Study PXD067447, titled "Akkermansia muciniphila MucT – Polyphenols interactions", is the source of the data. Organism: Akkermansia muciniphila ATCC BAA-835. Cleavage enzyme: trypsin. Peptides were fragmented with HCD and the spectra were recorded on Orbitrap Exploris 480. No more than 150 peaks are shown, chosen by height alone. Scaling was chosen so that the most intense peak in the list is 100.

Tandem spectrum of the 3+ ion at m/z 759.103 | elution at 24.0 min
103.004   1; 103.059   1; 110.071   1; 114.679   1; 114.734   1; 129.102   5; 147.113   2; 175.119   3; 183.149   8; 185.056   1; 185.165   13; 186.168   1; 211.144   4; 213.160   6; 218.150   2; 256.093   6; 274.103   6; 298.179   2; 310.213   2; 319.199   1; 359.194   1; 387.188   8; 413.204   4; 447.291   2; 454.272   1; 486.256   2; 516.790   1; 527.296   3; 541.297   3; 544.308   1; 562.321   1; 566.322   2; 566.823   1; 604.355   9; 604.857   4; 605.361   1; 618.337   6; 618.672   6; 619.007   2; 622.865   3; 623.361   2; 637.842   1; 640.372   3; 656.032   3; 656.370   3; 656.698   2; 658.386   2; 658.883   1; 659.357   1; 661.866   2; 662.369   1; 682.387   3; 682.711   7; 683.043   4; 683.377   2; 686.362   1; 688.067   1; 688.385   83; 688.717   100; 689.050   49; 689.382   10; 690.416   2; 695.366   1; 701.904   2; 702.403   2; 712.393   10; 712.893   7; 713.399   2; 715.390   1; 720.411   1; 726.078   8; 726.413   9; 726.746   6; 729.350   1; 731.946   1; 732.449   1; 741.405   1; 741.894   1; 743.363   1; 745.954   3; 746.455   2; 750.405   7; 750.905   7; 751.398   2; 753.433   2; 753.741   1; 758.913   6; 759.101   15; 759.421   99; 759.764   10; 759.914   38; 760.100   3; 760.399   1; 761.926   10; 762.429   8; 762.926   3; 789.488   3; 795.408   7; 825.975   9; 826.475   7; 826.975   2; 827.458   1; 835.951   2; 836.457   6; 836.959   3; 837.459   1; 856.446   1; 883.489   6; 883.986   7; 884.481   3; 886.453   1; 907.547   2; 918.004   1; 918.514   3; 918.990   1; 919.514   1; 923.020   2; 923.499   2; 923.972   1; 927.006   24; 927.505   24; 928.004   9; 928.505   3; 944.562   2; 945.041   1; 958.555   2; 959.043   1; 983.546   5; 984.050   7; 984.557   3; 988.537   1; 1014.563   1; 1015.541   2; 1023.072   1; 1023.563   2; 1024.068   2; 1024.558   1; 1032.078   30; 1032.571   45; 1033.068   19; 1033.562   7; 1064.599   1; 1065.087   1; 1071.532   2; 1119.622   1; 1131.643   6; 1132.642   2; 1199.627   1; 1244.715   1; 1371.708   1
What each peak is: 175.12 -> y1; 604.36 -> y12(2+); 661.87 -> y13(2+); 712.39 -> y14(2+); 761.93 -> y15(2+); 825.98 -> y16(2+); 883.49 -> y17(2+); 927.01 -> y18(2+); 983.55 -> y19(2+); 656.03 -> y19(3+); 1032.08 -> y20(2+); 688.39 -> y20(3+); 726.08 -> y21(3+); 213.16 -> b2; 310.21 -> b3; 918.00 -> y18-H2O(2+); 1023.07 -> y20-H2O(2+); 1023.56 -> y20-NH3(2+); 750.91 -> b15-NH3(2+); 185.17 -> a2; 753.43 -> precursor-NH3(3+); 759.10 -> precursor(3+); 298.18 -> internal PIS; 387.19 -> internal TDVA; 413.20 -> internal PISD; 541.30 -> internal PISDK; 110.07 -> immonium H; 186.17 -> a2 isotope; 604.86 -> y12(2+) isotope; 605.36 -> y12(2+) 2nd isotope; 656.37 -> y19(3+) isotope; 662.37 -> y13(2+) isotope; 688.72 -> y20(3+) isotope; 689.05 -> y20(3+) 2nd isotope; 689.38 -> y20(3+) 3rd isotope; 712.89 -> y14(2+) isotope; 713.40 -> y14(2+) 2nd isotope; 726.41 -> y21(3+) isotope; 726.75 -> y21(3+) 2nd isotope; 762.43 -> y15(2+) isotope; 762.93 -> y15(2+) 2nd isotope; 826.48 -> y16(2+) isotope; 826.98 -> y16(2+) 2nd isotope; 883.99 -> y17(2+) isotope; 884.48 -> y17(2+) 2nd isotope; 927.51 -> y18(2+) isotope; 928.00 -> y18(2+) 2nd isotope; 928.51 -> y18(2+) 3rd isotope; 984.05 -> y19(2+) isotope; 984.56 -> y19(2+) 2nd isotope; 1024.07 -> y20-NH3(2+) isotope; 1032.57 -> y20(2+) isotope; 1033.07 -> y20(2+) 2nd isotope; 1033.56 -> y20(2+) 3rd isotope
Best candidate: VLPISDKVTDVAAAHRTALAAR, 99%
Modifications: none | Molecular formula: C99H171N31O30 | Calculated monoisotopic mass: 2274.2808 Da | Explained intensity: 63% | Bond coverage: 11 of 21 | From protein: Threonine--tRNA ligase (thrS, B2UMJ4) | Residues: 533-554 | Protein's organism: Akkermansia muciniphila | Residues whose order the peaks leave open: V11-A21